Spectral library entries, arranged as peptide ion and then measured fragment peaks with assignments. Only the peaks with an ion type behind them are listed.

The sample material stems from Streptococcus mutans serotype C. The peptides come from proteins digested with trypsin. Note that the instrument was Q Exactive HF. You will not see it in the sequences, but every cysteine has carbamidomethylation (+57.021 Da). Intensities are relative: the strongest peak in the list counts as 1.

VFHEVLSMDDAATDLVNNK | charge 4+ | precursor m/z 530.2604
<pre>
m/z: 147.112; Int: 0.29 (y(1))
m/z: 185.165; Int: 0.34 (int VL-CO)
m/z: 201.123; Int: 0.30 (int LS)
m/z: 213.159; Int: 0.50 (int VL)
m/z: 217.082; Int: 0.24 (int TD)
m/z: 231.061; Int: 0.35 (int DD)
m/z: 261.156; Int: 0.54 (y(2))
m/z: 267.108; Int: 0.12 (int HE)
m/z: 302.098; Int: 0.13 (int DDA)
m/z: 334.106; Int: 0.13 (int SMD)
m/z: 358.172; Int: 0.31 (y(3)-NH3)
m/z: 362.102; Int: 0.28 (int MDD)
m/z: 375.198; Int: 0.77 (y(3))
m/z: 384.203; Int: 0.33 (b(3))
m/z: 449.133; Int: 0.12 (int SMDD)
m/z: 474.265; Int: 0.77 (y(4))
m/z: 513.245; Int: 0.76 (b(4))
m/z: 587.352; Int: 0.43 (y(5))
m/z: 612.313; Int: 1.00 (b(5))
m/z: 702.374; Int: 0.47 (y(6))
m/z: 725.399; Int: 0.52 (b(6))
m/z: 794.415; Int: 0.33 (b(7)-H2O)
m/z: 803.421; Int: 0.28 (y(7))
m/z: 812.419; Int: 0.32 (b(7))
m/z: 856.444; Int: 0.11 (y(8)-H2O)
m/z: 1173.511; Int: 0.23 (b(10))
</pre>
Probability: 99%

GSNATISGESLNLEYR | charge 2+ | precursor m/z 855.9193
<pre>
m/z: 158.092; Int: 0.03 (y(1)-NH3)
m/z: 175.119; Int: 0.06 (y(1))
m/z: 186.087; Int: 0.03 (int NA)
m/z: 241.093; Int: 0.03 (b(3)-H2O)
m/z: 259.104; Int: 0.08 (b(3))
m/z: 302.144; Int: 0.05 (a(4))
m/z: 330.140; Int: 0.09 (b(4))
m/z: 338.182; Int: 0.15 (y(2))
m/z: 413.177; Int: 0.14 (b(5)-H2O)
m/z: 414.161; Int: 0.05 (b(5)-NH3)
m/z: 431.188; Int: 0.06 (b(5))
m/z: 467.225; Int: 0.05 (y(3))
m/z: 526.261; Int: 0.11 (b(6)-H2O)
m/z: 544.274; Int: 0.03 (b(6))
m/z: 580.308; Int: 0.04 (y(4))
m/z: 613.292; Int: 0.02 (b(7)-H2O)
m/z: 694.352; Int: 0.08 (y(5))
m/z: 807.436; Int: 0.06 (y(6))
m/z: 894.467; Int: 0.21 (y(7))
m/z: 1023.510; Int: 0.08 (y(8))
m/z: 1080.530; Int: 0.39 (y(9))
m/z: 1149.555; Int: 0.04 (y(10)-H2O)
m/z: 1150.540; Int: 0.04 (y(10)-NH3)
m/z: 1167.562; Int: 1.00 (y(10))
m/z: 1280.647; Int: 0.37 (y(11))
m/z: 1381.693; Int: 0.26 (y(12))
m/z: 1452.736; Int: 0.04 (y(13))
</pre>
Probability: 99%

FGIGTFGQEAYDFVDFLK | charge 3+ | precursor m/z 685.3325
<pre>
m/z: 147.112; Int: 0.38 (y(1))
m/z: 186.087; Int: 0.33 (int GQ)
m/z: 205.097; Int: 0.19 (b(2))
m/z: 207.111; Int: 0.18 (int AY-CO)
m/z: 235.109; Int: 0.58 (int AY)
m/z: 260.194; Int: 0.25 (y(2))
m/z: 263.102; Int: 0.30 (int DF)
m/z: 329.146; Int: 0.19 (int QEA)
m/z: 362.172; Int: 0.62 (int DFV)
m/z: 407.263; Int: 0.76 (y(3))
m/z: 458.237; Int: 0.20 (b(5)-H2O)
m/z: 477.195; Int: 0.20 (int DFVD)
m/z: 522.291; Int: 0.67 (y(4))
m/z: 621.359; Int: 0.61 (y(5))
m/z: 662.326; Int: 0.22 (b(7)-H2O)
m/z: 768.428; Int: 0.63 (y(6))
m/z: 790.379; Int: 0.22 (b(8)-H2O)
m/z: 883.447; Int: 1.00 (y(7))
m/z: 1046.504; Int: 0.90 (y(8))
m/z: 1117.550; Int: 0.30 (y(9))
</pre>
Probability: 99%

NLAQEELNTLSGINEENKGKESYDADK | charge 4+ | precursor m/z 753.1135
<pre>
m/z: 228.133; Int: 0.94 (b(2))
m/z: 262.139; Int: 0.13 (y(2))
m/z: 299.169; Int: 0.27 (b(3))
m/z: 333.178; Int: 0.41 (y(3))
m/z: 448.203; Int: 0.11 (y(4))
m/z: 685.321; Int: 0.12 (b(6))
m/z: 698.297; Int: 0.31 (y(6))
m/z: 898.910; Int: 0.40 (y(16)++)
m/z: 942.432; Int: 1.00 (y(17)++)
m/z: 998.962; Int: 0.30 (y(18)++)
m/z: 1012.455; Int: 0.42 (y(9))
m/z: 1049.490; Int: 0.11 (y(19)++)
m/z: 1106.513; Int: 0.26 (y(20)++)
m/z: 1254.586; Int: 0.11 (y(11))
m/z: 1292.085; Int: 0.10 (y(23)++)
m/z: 1626.748; Int: 0.10 (y(14))
</pre>
Probability: 99%